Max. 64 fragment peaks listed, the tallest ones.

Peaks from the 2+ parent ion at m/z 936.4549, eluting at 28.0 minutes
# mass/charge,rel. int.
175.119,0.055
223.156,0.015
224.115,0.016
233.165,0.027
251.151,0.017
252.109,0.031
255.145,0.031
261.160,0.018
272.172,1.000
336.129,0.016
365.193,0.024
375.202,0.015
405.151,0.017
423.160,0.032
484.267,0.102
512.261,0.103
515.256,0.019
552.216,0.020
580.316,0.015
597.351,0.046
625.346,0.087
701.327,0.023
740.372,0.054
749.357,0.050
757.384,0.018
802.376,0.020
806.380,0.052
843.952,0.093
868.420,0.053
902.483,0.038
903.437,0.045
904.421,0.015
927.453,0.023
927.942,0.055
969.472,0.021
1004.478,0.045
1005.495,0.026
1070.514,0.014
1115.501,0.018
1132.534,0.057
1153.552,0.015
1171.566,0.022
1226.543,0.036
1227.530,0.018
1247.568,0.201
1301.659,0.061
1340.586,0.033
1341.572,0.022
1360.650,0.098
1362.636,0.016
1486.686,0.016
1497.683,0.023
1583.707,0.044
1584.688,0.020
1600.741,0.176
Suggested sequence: FLNHIDQTTTWQDPR [very strong, 99%]
Error: -0.5 ppm
Backbone bonds with an ion: 12 of 14
Source protein: Transcriptional coactivator YAP1 (YAP1, P46937)
Residues: 189-203
Species: Homo sapiens
Neutral mass: 1870.895 Da
Marked peaks:
  175.12 y1
  223.16 HI-28 internal
  224.12 NH-28 internal
  233.17 a2
  251.15 HI internal
  252.11 NH internal
  255.15 y2-17
  261.16 b2
  272.17 y2
  365.19 LNH internal
  375.20 b3
  484.27 a4
  512.26 b4
  515.26 y4
  597.35 a5
  625.35 b5
  701.33 y5
  740.37 b6
  749.36 y12^2
  802.38 y6
  806.38 y13^2
  868.42 b7
  903.44 y7
  927.45 prec-18^2
  927.94 prec-17^2
  969.47 b8
  1004.48 y8
  1070.51 b9
  1115.50 y9-17
  1132.53 y9
  1153.55 b10-18
  1171.57 b10
  1247.57 y10
  1360.65 y11
  1583.71 b13-17
  1600.74 b13

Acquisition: Species sampled: Homo sapiens. Sample details: run type: fraction series; strain: Hep3B; material: cells; health: hepatocellular carcinoma; method: Q Exactive, data-dependent LC-MS/MS; fraction: fraction 10. MS/MS fragmentation: HCD.